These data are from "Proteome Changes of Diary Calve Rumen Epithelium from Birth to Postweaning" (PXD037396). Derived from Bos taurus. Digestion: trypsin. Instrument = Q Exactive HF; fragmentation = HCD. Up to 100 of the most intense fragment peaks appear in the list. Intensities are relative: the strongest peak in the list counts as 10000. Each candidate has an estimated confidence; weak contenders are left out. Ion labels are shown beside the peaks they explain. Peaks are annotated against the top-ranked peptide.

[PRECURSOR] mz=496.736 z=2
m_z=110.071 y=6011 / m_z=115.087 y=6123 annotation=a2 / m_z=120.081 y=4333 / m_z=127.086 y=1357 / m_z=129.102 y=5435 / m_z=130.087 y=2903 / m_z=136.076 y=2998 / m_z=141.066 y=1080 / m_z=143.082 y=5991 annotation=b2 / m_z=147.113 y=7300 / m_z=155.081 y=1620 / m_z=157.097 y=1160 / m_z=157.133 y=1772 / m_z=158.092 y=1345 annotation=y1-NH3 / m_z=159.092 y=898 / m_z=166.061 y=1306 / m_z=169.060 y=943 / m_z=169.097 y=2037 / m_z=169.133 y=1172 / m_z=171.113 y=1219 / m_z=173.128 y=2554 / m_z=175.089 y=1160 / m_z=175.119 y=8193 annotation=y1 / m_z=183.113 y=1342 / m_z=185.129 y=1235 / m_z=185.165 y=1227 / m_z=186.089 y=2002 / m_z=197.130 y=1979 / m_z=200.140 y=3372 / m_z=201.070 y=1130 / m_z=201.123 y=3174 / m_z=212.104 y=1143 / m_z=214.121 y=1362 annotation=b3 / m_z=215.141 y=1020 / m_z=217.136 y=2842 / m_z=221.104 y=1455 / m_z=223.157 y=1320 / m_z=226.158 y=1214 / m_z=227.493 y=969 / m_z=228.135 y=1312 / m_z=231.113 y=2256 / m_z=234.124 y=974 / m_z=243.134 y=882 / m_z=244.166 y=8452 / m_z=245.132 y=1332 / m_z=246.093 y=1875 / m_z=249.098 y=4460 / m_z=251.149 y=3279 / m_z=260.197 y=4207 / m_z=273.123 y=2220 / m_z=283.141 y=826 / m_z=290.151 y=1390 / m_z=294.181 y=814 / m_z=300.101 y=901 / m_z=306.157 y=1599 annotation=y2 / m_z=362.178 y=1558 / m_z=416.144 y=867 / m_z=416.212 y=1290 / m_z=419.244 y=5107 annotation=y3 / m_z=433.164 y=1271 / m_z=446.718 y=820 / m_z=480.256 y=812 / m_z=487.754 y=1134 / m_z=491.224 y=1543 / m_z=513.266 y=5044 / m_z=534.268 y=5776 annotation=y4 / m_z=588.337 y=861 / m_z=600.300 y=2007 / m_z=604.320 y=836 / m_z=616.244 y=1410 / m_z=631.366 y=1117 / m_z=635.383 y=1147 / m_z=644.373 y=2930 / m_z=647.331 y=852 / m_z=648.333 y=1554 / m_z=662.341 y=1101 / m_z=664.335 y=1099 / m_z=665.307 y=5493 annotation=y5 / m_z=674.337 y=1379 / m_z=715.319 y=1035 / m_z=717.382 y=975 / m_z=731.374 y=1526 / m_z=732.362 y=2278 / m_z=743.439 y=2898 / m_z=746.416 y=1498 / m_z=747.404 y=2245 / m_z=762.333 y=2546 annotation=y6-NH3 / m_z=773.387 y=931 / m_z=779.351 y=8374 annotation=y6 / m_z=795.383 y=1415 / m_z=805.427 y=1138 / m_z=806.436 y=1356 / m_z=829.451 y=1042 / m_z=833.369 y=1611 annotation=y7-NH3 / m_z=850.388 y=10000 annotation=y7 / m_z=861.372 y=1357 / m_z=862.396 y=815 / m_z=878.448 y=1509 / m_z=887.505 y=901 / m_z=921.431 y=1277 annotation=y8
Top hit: AAANMDLMR 99%
Elemental formula: C39H69N13O13S2
Calculated mass: 991.4579 Da
Intensity explained: 29%
Bonds covered: 8 of 8
Taxon: Bos taurus
Neutral mass: 991.457 Da
Residues whose order the peaks leave open: none